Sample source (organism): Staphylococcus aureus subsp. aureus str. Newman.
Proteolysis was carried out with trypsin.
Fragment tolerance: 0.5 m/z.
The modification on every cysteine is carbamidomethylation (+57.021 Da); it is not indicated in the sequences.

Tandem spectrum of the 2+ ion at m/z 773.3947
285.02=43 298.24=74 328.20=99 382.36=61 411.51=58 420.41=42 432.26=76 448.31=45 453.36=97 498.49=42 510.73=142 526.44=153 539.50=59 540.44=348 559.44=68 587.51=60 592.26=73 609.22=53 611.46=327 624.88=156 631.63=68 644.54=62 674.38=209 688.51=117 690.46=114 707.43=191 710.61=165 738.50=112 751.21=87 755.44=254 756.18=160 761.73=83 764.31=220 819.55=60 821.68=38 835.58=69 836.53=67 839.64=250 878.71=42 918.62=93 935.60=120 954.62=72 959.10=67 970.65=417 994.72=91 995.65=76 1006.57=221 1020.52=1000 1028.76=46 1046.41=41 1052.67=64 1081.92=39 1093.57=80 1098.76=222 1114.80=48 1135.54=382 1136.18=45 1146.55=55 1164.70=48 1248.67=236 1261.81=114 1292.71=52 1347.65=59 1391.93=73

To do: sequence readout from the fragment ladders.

The precursor is at m/z 773.3947, its charge is 2+, and its neutral mass is 1544.775 Da.

The y series goes from the C-terminus, and its starting value is water plus a proton (19.018):
y 382.36: +363.34 = a gap, not read here
y 453.36: +71.00 = A
y 540.44: +87.08 = S
y 611.46: +71.02 = A
y 710.61: +99.15 = V
y 839.64: +129.03 = E
y 970.65: +131.01 = M
y 1098.76: +128.11 = K/Q
y 1261.81: +163.05 = Y
Mass difference, last y ion to MH+: 283.97 = a gap consistent with F + H, or H + M(+15.99), or K/Q + R

Here is the b series, read from the N-terminus and starting from a proton (1.007):
b 448.31: +447.30 = a gap, not read here
b 707.43: +259.12 = a gap consistent with C(+57.02) + V, or K/Q + M
b 836.53: +129.10 = E
b 935.60: +99.07 = V
b 1006.57: +70.97 = A
b 1093.57: +87.00 = S
b 1164.70: +71.13 = A
b 1292.71: +128.01 = K/Q
b 1391.93: +99.22 = V
Taking water and the last b ion from MH+ leaves 135.84 = a gap, not read here

The steps fix (283.97 Da)Y(K/Q)MEVASA(K/Q)V(135.84 Da), where a mass stands for residues that they leave open.

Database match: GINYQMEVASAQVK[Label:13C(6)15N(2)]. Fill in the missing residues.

GIN accounts for the 283.97 gap (calc. 284.148).
K[Label:13C(6)15N(2)] accounts for the 135.84 gap (calc. 136.109).
Peptide mass: 1544.775 Da (calculated).

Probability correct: 0.99
Matched peaks: 382.36: y3 | 448.31: b4 | 453.36: y4 | 540.44: y5 | 559.44: b5-NH3 | 611.46: y6 | 631.63: y11++ | 688.51: y12++ | 690.46: b6-NH3 | 707.43: b6 | 710.61: y7 | 764.31: parent-H2O++ | 819.55: b7-NH3 | 821.68: y8-H2O | 836.53: b7 | 839.64: y8 | 918.62: b8-NH3 | 935.60: b8 | 970.65: y9 | 1006.57: b9 | 1093.57: b10 | 1098.76: y10 | 1164.70: b11 | 1261.81: y11 | 1292.71: b12 | 1391.93: b13